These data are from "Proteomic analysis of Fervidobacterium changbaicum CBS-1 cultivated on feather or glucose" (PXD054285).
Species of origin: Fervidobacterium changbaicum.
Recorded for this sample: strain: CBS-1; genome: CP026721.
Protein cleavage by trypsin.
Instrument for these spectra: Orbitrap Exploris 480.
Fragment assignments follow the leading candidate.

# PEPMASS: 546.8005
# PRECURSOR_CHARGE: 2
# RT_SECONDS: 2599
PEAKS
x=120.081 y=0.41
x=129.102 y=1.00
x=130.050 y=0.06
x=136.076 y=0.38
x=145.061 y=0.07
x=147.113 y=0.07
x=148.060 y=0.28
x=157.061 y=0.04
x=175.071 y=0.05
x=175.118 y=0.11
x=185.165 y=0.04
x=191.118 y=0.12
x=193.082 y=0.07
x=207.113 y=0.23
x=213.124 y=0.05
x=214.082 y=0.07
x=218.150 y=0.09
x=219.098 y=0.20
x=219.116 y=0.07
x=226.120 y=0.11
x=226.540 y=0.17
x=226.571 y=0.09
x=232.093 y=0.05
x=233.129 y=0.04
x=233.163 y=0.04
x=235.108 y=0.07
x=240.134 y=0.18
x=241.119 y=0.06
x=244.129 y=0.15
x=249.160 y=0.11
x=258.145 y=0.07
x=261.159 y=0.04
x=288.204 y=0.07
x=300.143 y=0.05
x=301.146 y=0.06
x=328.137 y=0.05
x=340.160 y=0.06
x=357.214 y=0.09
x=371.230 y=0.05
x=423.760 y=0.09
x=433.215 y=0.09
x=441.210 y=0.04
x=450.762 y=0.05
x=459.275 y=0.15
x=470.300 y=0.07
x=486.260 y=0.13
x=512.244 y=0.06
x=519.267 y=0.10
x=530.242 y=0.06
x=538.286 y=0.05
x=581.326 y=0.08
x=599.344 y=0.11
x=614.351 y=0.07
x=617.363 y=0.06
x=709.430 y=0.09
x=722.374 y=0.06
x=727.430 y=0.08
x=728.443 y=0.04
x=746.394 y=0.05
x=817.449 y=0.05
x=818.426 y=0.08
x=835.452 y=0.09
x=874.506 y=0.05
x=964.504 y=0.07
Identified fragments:
147.113: y1 +K
218.150: y2 +A
835.452: y7
964.504: y8 +E
258.145: b2 +KE
357.214: b3 +V
486.260: b4 +E
129.102: y1-18
817.449: y7-18
818.426: y7-17
240.134: b2-18
241.119: b2-17
538.286: prec-17^2
120.081: F immonium
First choice: KEVEEFLAK (confidence 0.99)
Elemental formula: C50H81N11O16
Mass error: +0.2 ppm
Bond coverage: 6 of 8
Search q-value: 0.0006
Protein's organism: Fervidobacterium changbaicum
Residues the ladder does not order: E5-L7